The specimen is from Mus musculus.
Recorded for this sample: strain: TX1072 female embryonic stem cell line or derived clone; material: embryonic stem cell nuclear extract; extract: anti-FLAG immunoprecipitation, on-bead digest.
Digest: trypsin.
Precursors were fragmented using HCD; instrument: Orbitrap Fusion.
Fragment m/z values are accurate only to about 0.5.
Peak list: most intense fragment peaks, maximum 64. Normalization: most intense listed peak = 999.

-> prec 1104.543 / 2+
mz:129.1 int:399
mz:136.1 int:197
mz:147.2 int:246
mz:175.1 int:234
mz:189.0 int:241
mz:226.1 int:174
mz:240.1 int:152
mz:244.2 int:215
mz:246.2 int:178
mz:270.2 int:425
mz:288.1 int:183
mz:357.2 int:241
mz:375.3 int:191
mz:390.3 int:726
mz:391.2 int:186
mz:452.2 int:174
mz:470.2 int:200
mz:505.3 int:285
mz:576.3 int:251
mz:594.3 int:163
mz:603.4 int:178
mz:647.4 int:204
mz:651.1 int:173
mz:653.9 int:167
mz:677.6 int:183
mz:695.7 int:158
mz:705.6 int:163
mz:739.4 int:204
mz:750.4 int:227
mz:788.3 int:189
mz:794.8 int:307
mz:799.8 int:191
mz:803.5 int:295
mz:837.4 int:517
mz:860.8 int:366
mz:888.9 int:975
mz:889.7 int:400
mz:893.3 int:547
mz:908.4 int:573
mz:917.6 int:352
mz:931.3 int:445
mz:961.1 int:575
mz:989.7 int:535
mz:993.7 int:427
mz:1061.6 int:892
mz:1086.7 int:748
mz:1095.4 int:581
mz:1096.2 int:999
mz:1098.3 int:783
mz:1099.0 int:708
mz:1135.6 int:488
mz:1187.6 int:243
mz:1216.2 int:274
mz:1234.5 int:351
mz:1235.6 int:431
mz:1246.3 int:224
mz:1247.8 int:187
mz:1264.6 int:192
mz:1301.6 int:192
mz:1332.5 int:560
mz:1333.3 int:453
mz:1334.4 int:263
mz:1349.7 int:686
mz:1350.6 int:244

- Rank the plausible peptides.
  STVSLDQKDVNLASCAADGSVK - 99%

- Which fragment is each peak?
  129.1: y1-H2O | 147.2: y1 | 189.0: b2 | 246.2: y2 | 270.2: b3-H2O | 288.1: b3 | 357.2: b4-H2O | 375.3: b4 | 390.3: y4 | 391.2: y4 isotope | 470.2: b5-H2O | 505.3: y5 | 576.3: y6 | 594.3: b11 2+ | 603.4: b6 | 647.4: y7 | 651.1: b12 2+ | 739.4: y15 2+ | 750.4: y8 | 803.5: y16 2+ | 837.4: y9 | 908.4: y10 | 917.6: y18 2+ | 961.1: y19 2+ | 1095.4: prec-H2O 2+ | 1135.6: y12 | 1187.6: b11 | 1234.5: y13 | 1349.7: y14 | 1350.6: y14 isotope

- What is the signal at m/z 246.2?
  m/z 246.2 represents y2, namely the last 2 residues (VK), charge 1+.

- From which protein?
  U4/U6 small nuclear ribonucleoprotein Prp4 (Prpf4, Q9DAW6), residues 284 to 305.

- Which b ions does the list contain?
  b2, b3, b4, b6, b11 and b12.

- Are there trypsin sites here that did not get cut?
  1 left uncut: after K8.